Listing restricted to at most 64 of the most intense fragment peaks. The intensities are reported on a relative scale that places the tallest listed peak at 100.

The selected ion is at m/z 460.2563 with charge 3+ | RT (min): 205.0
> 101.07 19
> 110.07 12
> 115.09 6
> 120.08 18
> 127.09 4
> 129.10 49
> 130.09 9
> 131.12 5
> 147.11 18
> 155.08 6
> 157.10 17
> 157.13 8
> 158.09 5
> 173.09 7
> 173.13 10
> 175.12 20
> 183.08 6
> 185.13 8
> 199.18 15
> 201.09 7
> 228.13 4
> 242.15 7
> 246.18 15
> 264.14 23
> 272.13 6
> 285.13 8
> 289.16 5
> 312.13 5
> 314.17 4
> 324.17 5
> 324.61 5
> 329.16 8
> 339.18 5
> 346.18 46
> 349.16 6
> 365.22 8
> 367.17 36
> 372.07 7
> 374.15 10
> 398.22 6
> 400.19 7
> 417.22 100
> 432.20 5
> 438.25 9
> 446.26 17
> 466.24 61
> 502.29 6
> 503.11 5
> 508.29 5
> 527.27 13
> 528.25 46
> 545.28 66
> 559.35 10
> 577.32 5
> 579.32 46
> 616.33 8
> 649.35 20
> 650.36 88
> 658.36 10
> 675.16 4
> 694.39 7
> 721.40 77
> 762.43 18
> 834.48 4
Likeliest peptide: (carb)-VSHVLAALQAGNR (firm, 99%)
Modifications: carbamylation on the N-terminus
Calculated mass: 1377.7477 Da
Backbone bonds with an ion: 10 of 12
Neutral mass: 1377.747 Da
Residues whose order the peaks leave open: V1-H3
Identified fragments:
| m/z | ion |
|---|---|
| 101.07 | Q immonium |
| 110.07 | H immonium |
| 115.09 | a1 |
| 157.13 | internal LA-CO |
| 158.09 | y1-NH3 |
| 175.12 | y1 |
| 185.13 | internal LA |
| 242.15 | internal LQ |
| 272.13 | y2-NH3 |
| 289.16 | y2 |
| 324.17 | internal SHV |
| 329.16 | y3-NH3 |
| 339.18 | a3 |
| 346.18 | y3 |
| 349.16 | b3-H2O |
| 367.17 | b3 |
| 400.19 | y4-NH3 |
| 417.22 | y4 |
| 438.25 | a4 |
| 466.24 | b4 |
| 508.29 | b10-H2O 2+ |
| 528.25 | y5-NH3 |
| 545.28 | y5 |
| 579.32 | b5 |
| 650.36 | b6 |
| 658.36 | y6 |
| 721.40 | b7 |
| 834.48 | b8 |

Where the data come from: This sample is of Homo sapiens origin. Recorded for this sample: material: cell line; strain: SNU119. The protease used was trypsin. Dissociation method: HCD.